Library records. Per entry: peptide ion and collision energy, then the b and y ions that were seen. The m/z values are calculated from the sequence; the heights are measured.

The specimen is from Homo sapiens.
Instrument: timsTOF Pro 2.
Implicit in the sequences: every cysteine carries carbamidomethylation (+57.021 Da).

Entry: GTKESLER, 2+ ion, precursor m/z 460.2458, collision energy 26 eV
[633.320,100.0] y5
[761.415,76.2] y6
[417.246,53.0] y3
[504.278,51.8] y4
[745.373,35.7] b7
[616.330,31.5] b6
[416.214,30.3] b4
[304.162,18.5] y2

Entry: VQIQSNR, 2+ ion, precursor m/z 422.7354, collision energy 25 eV
[617.337,100.0] y5
[504.252,17.6] y4
[745.395,14.1] y6
[376.194,13.1] y3
[469.277,6.8] b4
[228.134,5.5] b2
[341.218,5.4] b3

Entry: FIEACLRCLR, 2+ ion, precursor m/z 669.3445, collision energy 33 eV
[948.487,100.0] y7
[390.202,56.2] b3
[1077.529,56.2] y8
[1190.613,38.3] y9
[261.160,37.5] b2
[877.449,32.8] y6
[461.239,29.8] b4
[288.203,25.5] y2

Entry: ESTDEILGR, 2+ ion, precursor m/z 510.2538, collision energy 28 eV
[458.309,100.0] y4
[702.378,77.0] y6
[587.351,73.7] y5
[345.224,33.1] y3
[675.283,28.9] b6
[890.458,28.9] y8
[217.082,21.1] b2
[562.199,15.6] b5
[433.157,8.8] b4
[232.140,3.6] y2
[803.426,3.6] y7

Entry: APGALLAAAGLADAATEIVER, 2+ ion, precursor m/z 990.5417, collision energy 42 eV
[888.479,100.0] y8
[594.361,91.0] b7
[297.156,85.4] b4
[523.324,56.2] b6
[645.357,54.0] y5
[410.240,48.3] b5
[736.435,48.3] b9
[403.230,46.1] y3
[1003.505,44.9] y9
[1244.648,44.9] y12
[516.314,42.7] y4
[665.398,40.5] b8
[1457.759,38.2] y15
[1074.543,32.6] y10
[1234.679,27.0] b15
[1386.722,25.9] y14
[1163.642,23.6] b14
[793.457,11.2] b10
[906.541,11.2] b11
[977.578,11.2] b12
[1315.685,11.2] y13

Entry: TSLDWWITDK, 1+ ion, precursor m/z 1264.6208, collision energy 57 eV
[848.430,100.0] y6
[1076.541,49.7] y8
[662.351,45.2] y5
[902.441,40.0] b7
[789.357,38.1] b6
[963.457,34.8] y7
[603.277,27.7] b5
[417.198,15.5] b4
[476.271,13.5] y4
[1003.488,9.7] b8
[1118.515,6.5] b9

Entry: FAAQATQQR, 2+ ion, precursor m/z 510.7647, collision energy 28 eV
[603.321,100.0] y5
[802.417,100.0] y7
[731.379,48.2] y6
[532.284,44.9] y4
[873.454,31.2] y8
[290.150,21.7] b3
[303.178,21.0] y2
[431.236,17.7] y3
[418.208,13.1] b4
[219.113,12.8] b2
[718.352,8.6] b7
[846.410,8.1] b8
[489.246,4.9] b5